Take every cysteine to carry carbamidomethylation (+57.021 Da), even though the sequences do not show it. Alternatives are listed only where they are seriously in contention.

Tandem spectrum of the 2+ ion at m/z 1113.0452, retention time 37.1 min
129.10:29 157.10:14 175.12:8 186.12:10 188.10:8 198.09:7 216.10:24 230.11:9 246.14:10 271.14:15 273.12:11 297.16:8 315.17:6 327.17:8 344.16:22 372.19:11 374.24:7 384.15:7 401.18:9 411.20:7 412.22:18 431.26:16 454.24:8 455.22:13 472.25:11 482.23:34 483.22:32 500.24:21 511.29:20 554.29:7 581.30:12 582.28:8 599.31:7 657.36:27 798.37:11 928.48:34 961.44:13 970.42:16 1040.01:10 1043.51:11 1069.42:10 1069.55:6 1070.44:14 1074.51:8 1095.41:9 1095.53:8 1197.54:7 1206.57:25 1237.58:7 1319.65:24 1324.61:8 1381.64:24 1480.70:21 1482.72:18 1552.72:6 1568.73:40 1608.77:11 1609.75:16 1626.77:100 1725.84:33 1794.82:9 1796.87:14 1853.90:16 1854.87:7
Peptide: GVNTGAVGSYIYDRDPEGKVQ
Confidence in the match: almost certain, 99%
PTMs: none
Chemical formula: C96H149N27O34
Monoisotopic mass: 2224.0760 Da
Precursor error: -0.1 ppm
Protein match: Cysteine-rich protein 2 (CRIP2, P52943)
Location: 187-207
Taxon: Homo sapiens
Neutral mass: 2224.076 Da
What each peak is: 246.14: y2; 374.24: y3; 431.26: y4; 657.36: y6; 928.48: y8; 1043.51: y9; 1206.57: y10; 1319.65: y11; 1482.72: y12; 1626.77: y14; 1725.84: y15; 1796.87: y16; 1853.90: y17; 157.10: b2; 271.14: b3; 372.19: b4; 500.24: b6; 599.31: b7; 1568.73: b15; 1794.82: b17; 1040.01: b20(2+); 1552.72: y13-NH3; 1608.77: y14-H2O; 1609.75: y14-NH3; 411.20: b5-H2O; 482.23: b6-H2O; 483.22: b6-NH3; 581.30: b7-H2O; 582.28: b7-NH3; 129.10: a2; 472.25: a6; 186.12: internal GK; 188.10: internal NT-CO; 198.09: internal NT-H2O; 216.10: internal NT; 230.11: internal TGA; 273.12: internal NTG; 297.16: internal VNT-H2O; 315.17: internal VNT; 344.16: internal NTGA; 412.22: internal PEGK; 511.29: internal PEGKV

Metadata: The sample was taken from Homo sapiens. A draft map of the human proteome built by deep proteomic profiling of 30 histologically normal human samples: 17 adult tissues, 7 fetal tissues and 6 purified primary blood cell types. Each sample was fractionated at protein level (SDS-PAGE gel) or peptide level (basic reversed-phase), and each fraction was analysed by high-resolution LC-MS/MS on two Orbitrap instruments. Sample details: clinical group: histologically normal; time: fetal; material: testis; extract: basic reversed-phase peptide fractionation; method: basic reversed-phase fractionation, LTQ Orbitrap Elite; fraction: 23. Ion dissociation was performed by HCD.